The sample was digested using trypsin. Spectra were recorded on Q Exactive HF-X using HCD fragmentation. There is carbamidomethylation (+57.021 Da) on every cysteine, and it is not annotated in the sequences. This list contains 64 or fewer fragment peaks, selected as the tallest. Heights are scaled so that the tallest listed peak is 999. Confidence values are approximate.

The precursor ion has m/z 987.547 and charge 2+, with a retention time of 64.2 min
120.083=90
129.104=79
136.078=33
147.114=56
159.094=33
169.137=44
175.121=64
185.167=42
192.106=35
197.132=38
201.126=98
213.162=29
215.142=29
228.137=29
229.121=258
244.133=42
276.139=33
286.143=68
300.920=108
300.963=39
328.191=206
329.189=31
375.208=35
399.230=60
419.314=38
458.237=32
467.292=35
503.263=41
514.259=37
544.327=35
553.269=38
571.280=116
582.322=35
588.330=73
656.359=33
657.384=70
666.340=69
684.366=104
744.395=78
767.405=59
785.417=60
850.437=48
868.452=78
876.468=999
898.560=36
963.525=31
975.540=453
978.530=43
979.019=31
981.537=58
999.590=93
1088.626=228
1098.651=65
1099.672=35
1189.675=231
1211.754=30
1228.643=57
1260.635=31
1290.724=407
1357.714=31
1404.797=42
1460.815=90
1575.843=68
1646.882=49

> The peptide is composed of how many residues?
19 residues in total.

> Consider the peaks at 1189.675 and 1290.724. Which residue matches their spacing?
The distance between the peaks is 101.049, which fits the residue mass of threonine (T), 101.048.

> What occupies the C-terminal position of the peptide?
R, arginine.

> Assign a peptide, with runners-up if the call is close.
DLVADGLTTLVPIYAAGER (confidence 0.99)

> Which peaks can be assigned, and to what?
136.078 [imm. Y], 169.137 [internal VP-28], 175.121 [y1], 185.167 [internal LV-28], 197.132 [internal VP], 201.126 [a2], 213.162 [internal LV], 215.142 [internal LT], 229.121 [b2], 286.143 [internal VAD], 328.191 [b3], 399.230 [b4], 503.263 [y5], 514.259 [b5], 553.269 [b6-18], 571.280 [b6], 684.366 [b7], 767.405 [b8-18], 785.417 [b8], 868.452 [b9-18], 876.468 [y8], 975.540 [y9], 978.530 [prec-18^2], 981.537 [b10-18], 1088.626 [y10], 1189.675 [y11], 1290.724 [y12]